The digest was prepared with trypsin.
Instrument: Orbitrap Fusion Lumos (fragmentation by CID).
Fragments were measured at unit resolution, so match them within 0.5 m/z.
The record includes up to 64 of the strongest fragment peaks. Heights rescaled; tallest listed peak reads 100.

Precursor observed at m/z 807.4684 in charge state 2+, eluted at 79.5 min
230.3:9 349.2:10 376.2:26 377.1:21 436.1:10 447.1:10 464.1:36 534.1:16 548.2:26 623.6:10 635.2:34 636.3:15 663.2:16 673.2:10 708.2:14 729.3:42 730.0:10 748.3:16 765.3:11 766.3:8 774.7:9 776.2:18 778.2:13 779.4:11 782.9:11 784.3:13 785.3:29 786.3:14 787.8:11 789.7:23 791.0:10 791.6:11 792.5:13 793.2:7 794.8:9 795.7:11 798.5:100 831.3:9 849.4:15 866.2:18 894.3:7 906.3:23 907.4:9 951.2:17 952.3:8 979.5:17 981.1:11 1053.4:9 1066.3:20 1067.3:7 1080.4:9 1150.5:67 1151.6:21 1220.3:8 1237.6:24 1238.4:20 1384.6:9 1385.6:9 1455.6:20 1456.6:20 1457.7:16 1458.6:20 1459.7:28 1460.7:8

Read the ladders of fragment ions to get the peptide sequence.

Converting the precursor at m/z 807.4684 (2+) to neutral mass gives 1612.922 Da.

y series read C-terminus first; origin at water plus a proton (19.018):
y1 376.2: +357.2 = K(+229.16)
y2 447.1: +70.9 = A
y3 534.1: +87.0 = S
y4 635.2: +101.1 = T
y5 748.3: +113.1 = L/I
y6 849.4: +101.1 = T
y7 906.3: +56.9 = G
y8 1053.4: +147.1 = F
y9 1150.5: +97.1 = P
y10 1237.6: +87.1 = S
Remainder from the last y ion to MH+: 376.3 = F with the terminal +229.16

With a proton (1.007) as the starting point, the b ladder from the N-terminus reads:
b ion 464.1: +463.1 = a stretch of undetermined residues
b ion 708.2: +244.1 = a gap (could be D + E, or F + P, or L/I + M, or M(+15.99) + P, in either order)
b ion 765.3: +57.1 = G
b ion 866.2: +100.9 = T
b ion 979.5: +113.3 = L/I
b ion 1080.4: +100.9 = T
MH+ less water exceeds the last b ion by 515.5, corresponding to a stretch of undetermined residues

The assignment is (tmt)-FSPFGTITSAK(tmt), and calculation gives its mass as 1612.923 Da. The masses do not tell L from I, so that choice is not read from the ladders.

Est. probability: 99%
Ion assignments: a1 (349.2); y1 (376.2); a2 (436.1); y2 (447.1); b2 (464.1); y3 (534.1); y4 (635.2); y4 M+1 (636.3); b4 (708.2); y5 (748.3); b5 (765.3); parent-H2O++ (798.5); y6-H2O (831.3); y6 (849.4); b6 (866.2); y7 (906.3); y7 M+1 (907.4); b7 (979.5); y8 (1053.4); b8 (1080.4); y9 (1150.5); y9 M+1 (1151.6); y10 (1237.6)